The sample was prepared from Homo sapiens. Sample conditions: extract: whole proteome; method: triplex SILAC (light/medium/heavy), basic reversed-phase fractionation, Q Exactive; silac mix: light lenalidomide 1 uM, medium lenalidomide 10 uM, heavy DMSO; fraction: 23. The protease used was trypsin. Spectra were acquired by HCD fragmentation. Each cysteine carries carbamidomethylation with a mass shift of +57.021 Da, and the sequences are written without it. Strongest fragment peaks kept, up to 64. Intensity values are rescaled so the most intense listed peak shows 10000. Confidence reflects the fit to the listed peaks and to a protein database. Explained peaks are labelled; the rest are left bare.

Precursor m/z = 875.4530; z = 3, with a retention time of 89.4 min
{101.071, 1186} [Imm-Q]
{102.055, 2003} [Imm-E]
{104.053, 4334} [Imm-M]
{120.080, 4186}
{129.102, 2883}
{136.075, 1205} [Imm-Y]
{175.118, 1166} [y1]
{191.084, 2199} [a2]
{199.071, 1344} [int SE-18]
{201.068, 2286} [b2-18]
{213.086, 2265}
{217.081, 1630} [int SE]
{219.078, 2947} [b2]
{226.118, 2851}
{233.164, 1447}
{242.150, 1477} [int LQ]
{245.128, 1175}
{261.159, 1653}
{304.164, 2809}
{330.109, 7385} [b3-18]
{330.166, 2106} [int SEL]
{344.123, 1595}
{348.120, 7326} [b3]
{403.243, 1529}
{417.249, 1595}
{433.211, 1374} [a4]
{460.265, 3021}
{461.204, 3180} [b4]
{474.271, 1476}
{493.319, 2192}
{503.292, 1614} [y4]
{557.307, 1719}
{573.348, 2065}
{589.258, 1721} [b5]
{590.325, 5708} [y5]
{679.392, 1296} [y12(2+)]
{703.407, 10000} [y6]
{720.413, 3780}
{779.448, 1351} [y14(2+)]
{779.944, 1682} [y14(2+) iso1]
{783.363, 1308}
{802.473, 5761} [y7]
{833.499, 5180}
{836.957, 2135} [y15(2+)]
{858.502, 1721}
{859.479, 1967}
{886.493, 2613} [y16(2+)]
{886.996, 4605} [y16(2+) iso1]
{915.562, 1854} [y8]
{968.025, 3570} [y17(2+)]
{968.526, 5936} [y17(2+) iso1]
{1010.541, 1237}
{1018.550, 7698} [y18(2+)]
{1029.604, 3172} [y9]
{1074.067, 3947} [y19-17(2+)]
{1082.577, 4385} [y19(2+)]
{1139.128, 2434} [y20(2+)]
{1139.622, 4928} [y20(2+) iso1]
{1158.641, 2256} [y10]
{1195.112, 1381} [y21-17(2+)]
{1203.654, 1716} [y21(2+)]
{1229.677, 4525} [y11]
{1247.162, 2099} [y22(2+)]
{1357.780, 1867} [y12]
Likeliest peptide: MSELQTYVDSLKAENLVLSTNLR
ID confidence: confident, 99%
Runners-up: none found
PTMs: none; Molecular formula: C113H190N30O39S; Error: -5.9 ppm; Backbone bonds with an ion: 19 of 22; Species: Homo sapiens; Neutral mass: 2623.337 Da